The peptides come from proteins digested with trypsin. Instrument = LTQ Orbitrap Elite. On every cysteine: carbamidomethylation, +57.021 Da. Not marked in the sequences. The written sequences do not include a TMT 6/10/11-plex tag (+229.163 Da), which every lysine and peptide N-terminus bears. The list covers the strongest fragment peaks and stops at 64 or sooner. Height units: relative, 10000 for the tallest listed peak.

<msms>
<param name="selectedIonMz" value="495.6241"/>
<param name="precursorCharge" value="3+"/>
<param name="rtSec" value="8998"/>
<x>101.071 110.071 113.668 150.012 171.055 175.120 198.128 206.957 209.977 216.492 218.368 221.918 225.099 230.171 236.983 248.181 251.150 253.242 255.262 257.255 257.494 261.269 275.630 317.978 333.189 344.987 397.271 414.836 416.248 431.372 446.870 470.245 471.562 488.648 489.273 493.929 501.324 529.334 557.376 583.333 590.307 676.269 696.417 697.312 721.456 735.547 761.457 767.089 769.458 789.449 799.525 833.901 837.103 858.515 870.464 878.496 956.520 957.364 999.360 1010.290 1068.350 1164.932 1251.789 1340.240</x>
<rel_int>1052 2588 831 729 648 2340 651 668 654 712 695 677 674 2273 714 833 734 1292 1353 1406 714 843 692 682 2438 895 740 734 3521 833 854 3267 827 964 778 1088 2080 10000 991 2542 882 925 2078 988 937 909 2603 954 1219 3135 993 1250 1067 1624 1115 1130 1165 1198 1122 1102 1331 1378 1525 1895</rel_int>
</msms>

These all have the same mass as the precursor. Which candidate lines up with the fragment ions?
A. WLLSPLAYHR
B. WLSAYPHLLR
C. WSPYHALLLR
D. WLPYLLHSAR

D. The b and y ions that match come to 4 for A, 4 for B, 2 for C and 9 for D.

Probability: 99%
Marked peaks: {"529.334": "b_2", "416.248": "b_1", "470.245": "y_4", "789.449": "b_4", "761.457": "a_4", "110.071": "imm(H)", "583.333": "y_5", "333.189": "y_3", "175.120": "y_1", "230.171": "intact tag", "696.417": "y_6", "956.520": "y_8"}